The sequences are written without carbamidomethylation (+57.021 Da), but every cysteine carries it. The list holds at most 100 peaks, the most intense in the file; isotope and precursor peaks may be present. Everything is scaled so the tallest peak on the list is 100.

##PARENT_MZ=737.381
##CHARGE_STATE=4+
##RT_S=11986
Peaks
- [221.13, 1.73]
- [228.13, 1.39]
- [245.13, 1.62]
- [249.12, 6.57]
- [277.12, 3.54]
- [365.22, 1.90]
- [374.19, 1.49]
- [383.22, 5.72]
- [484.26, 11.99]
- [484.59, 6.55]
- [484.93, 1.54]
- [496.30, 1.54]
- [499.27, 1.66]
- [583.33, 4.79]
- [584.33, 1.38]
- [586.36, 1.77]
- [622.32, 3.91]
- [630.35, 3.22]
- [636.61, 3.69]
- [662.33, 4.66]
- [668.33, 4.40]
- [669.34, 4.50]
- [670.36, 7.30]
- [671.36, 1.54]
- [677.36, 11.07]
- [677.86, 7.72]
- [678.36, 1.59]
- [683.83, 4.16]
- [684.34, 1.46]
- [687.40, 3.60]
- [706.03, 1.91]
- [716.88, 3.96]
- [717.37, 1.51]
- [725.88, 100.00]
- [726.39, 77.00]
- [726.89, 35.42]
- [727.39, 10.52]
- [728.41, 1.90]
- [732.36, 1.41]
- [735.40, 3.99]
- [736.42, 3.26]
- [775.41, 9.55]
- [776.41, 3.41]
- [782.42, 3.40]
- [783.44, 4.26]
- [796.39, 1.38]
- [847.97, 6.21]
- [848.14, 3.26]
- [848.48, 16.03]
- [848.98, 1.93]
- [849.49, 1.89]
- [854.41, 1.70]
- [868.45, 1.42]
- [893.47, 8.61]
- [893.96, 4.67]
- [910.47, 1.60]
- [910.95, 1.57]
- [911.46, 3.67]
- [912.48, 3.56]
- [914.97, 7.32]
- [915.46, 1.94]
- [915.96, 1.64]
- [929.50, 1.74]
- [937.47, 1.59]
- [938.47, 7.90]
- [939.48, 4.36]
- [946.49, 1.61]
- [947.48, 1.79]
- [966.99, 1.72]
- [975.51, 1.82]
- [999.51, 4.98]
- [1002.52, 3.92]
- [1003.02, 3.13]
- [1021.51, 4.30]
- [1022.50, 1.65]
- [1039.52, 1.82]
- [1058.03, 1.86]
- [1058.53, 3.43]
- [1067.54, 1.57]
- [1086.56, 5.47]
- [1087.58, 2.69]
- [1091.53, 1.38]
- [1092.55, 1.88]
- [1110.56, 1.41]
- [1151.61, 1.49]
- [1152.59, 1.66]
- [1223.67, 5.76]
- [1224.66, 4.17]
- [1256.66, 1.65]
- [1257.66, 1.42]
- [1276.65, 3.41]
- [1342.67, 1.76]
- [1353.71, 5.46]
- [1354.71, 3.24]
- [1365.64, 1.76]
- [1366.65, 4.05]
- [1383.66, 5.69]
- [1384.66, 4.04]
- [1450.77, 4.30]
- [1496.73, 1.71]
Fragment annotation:
y3 +AHR	383.22
y4 +L	496.30
y5 +S	583.33
y6 +S	670.36
y7 +L	783.44
y8 +E	912.48
y9 +S	999.51
y10 +S	1086.56
y12 +GL	1256.66
y13 +P	1353.71
y13++	677.36
y14 +P	1450.77
y14++	725.88
y14+++	484.26
y15++ +L	782.42
b2 +TF	249.12
b4 +LH	499.27
b5 +Y	662.33
b6 +L	775.41
b7 +Y	938.47
b8 +T	1039.52
b9 +A	1110.56
b12 +DTG	1383.66
b13 +L	1496.73
y14-H2O++	716.88
y14-NH3++	717.37
y18-NH3++	910.47
b8-H2O	1021.51
b9-H2O	1092.55
b12-H2O	1365.64
a2	221.13
int GLPP	365.22
y14+++ M+1	484.59
y14+++ M+2	484.93
y5 M+1	584.33
y13++ M+1	677.86
y13++ M+2	678.36
y14++ M+1	726.39
y14++ M+2	726.89
y14++ M+3	727.39
b6 M+1	776.41
y12 M+1	1257.66
y13 M+1	1354.71
b12 M+1	1384.66
What it could be:
1. TFLHYLYTADTGLPPGLSSELSSLAHR [secure]
Mods: none | Elemental formula: C134H204N34O41 | Monoisotopic mass: 2945.4923 Da | Matched intensity: 69% | Protein match: Structure-specific endonuclease subunit SLX4 (SLX4, Q8IY92) | Location: 750-776 | Species: Homo sapiens | Order not shown by the fragments: T1-F2, L3-H4, D10-G12, G16-L17, A25-R27

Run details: Species sampled: Homo sapiens. Experimental condition: strain: LoVo. Digestion of the proteins employed trypsin. MS2 fragmentation method: HCD.